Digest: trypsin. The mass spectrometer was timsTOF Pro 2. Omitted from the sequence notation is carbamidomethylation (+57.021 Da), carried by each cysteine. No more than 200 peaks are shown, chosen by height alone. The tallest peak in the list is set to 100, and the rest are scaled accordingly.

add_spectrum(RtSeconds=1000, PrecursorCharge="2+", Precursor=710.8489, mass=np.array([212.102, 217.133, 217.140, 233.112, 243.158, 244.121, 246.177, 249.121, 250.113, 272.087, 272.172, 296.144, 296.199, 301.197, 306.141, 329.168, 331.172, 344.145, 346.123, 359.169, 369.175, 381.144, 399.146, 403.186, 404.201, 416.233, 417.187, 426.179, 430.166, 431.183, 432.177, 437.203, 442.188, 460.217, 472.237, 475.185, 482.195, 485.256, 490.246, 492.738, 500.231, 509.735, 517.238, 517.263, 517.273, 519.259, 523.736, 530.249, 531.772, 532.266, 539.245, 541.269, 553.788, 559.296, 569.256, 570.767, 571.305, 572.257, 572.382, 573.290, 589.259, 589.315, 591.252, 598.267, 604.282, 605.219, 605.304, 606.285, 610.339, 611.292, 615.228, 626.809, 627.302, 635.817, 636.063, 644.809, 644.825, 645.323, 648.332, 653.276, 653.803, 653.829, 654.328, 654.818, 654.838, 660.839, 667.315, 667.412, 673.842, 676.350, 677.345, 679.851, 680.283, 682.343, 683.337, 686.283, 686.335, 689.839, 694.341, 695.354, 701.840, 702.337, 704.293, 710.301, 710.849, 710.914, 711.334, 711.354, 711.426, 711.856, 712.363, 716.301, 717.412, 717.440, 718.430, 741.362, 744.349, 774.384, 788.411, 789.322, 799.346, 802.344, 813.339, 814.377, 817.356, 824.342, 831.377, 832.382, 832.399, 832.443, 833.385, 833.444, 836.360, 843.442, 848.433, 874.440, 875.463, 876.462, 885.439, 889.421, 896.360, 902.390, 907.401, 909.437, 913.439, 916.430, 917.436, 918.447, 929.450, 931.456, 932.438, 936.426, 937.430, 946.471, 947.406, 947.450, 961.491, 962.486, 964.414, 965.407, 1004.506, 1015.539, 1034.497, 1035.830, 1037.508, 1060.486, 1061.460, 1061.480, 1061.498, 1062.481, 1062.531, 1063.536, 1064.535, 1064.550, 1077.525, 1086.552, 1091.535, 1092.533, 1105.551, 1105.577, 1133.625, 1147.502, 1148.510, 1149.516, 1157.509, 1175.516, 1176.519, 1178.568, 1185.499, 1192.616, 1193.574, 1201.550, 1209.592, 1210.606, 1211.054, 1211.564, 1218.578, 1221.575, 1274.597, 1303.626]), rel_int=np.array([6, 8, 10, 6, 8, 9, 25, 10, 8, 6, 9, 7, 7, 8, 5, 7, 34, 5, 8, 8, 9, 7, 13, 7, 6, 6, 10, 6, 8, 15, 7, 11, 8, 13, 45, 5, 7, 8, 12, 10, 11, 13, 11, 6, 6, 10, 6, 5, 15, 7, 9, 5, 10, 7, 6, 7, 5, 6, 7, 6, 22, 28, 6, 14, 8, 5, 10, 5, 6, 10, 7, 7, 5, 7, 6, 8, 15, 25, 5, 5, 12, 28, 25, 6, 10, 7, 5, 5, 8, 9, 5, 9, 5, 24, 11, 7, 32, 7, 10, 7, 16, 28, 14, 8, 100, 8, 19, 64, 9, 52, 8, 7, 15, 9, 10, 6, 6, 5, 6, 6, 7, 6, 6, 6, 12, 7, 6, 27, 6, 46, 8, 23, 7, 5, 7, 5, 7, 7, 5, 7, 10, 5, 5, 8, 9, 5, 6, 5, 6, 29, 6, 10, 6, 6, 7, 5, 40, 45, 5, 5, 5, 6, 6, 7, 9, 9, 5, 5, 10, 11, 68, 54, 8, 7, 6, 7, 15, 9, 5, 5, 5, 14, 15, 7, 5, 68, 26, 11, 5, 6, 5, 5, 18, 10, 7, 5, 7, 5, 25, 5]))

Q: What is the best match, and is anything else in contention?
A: GGPFTEDKVEDVK (confident)

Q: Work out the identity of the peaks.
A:
- 212.102: b3+
- 246.177: y2+
- 249.121: int. FT
- 344.145: int. VED
- 346.123: int. TED
- 359.169: b4+
- 460.217: b5+
- 472.237: y4-H2O+
- 490.246: y4+
- 531.772: y9++
- 571.305: y5-H2O+
- 589.259: b6+
- 589.315: y5+
- 605.304: y10++
- 644.825: y11-H2O++
- 645.323: y11-NH3++
- 653.829: y11++
- 654.328: y11++ isotope
- 682.343: y12++
- 686.283: b7-H2O+
- 701.840: prec-H2O++
- 702.337: prec-NH3++
- 704.293: b7+
- 710.849: prec++
- 711.354: prec++ isotope
- 711.856: prec++ 2nd isotope
- 712.363: prec++ 3rd isotope
- 717.412: y6+
- 814.377: b8-H2O+
- 832.382: b8+
- 832.443: y7+
- 833.385: b8+ isotope
- 833.444: y7+ isotope
- 913.439: b9-H2O+
- 931.456: b9+
- 961.491: y8+
- 962.486: y8+ isotope
- 1060.486: b10+
- 1061.480: b10+ isotope
- 1061.498: b10+ isotope
- 1062.531: y9+
- 1063.536: y9+ isotope
- 1064.535: y9+ 2nd isotope
- 1157.509: b11-H2O+
- 1175.516: b11+
- 1176.519: b11+ isotope
- 1209.592: y10+
- 1210.606: y10+ isotope
- 1274.597: b12+

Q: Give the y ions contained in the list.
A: y2, y4, y5, y6, y7, y8, y9, y10, y11 and y12.

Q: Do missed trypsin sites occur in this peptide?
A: Yes, 1: after K8.

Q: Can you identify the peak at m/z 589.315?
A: The peak at m/z 589.315 is assigned to y5+, which represents the last 5 residues (VEDVK), charge 1+.